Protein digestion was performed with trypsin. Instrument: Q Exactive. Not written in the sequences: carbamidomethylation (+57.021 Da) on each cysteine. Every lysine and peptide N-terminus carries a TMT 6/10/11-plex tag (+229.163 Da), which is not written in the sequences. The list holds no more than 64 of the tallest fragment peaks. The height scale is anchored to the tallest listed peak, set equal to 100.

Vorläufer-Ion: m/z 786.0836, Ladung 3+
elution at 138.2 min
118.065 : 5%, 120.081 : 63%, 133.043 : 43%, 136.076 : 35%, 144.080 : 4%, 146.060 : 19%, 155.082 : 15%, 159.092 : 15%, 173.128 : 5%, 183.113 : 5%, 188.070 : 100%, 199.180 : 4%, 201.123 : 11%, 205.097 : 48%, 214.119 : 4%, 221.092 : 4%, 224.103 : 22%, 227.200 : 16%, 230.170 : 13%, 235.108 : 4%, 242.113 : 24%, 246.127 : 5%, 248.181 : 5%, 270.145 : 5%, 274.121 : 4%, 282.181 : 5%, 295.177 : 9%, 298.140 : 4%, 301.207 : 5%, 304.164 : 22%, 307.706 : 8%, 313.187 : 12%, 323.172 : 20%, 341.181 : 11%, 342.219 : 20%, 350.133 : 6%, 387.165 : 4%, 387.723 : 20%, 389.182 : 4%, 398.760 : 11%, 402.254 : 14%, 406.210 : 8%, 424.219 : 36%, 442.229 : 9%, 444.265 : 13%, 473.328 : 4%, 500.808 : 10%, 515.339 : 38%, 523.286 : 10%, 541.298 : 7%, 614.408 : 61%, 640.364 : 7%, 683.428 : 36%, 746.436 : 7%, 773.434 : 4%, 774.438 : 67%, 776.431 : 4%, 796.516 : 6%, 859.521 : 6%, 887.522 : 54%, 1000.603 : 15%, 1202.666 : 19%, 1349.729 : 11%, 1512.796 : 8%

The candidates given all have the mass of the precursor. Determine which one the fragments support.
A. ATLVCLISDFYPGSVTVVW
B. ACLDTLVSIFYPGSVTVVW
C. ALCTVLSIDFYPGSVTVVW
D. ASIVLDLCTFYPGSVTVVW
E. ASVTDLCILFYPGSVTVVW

A, ATLVCLISDFYPGSVTVVW.

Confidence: 99%
Peak assignments: imm F = 120.081, imm C(cam) = 133.043, imm Y = 136.076, int(PG) = 155.082, imm W = 159.092, int(IS-CO) = 173.128, int(IS-H2O) = 183.113, int(IS) = 201.123, y1 = 205.097, int(PGS-H2O) = 224.103, intact tag = 230.170, int(PGS) = 242.113, int(CL-CO) = 246.127, int(CL) = 274.121, b1 = 301.207, y2 = 304.164, int(PGSV) = 341.181, int(SDF) = 350.133, b2 = 402.254, int(PGSVT) = 442.229, b3 = 515.339, int(PGSVTV) = 541.298, b4 = 614.408, b5 = 774.438, a6 = 859.521, b6 = 887.522, b7 = 1000.603, b9 = 1202.666, b10 = 1349.729, b11 = 1512.796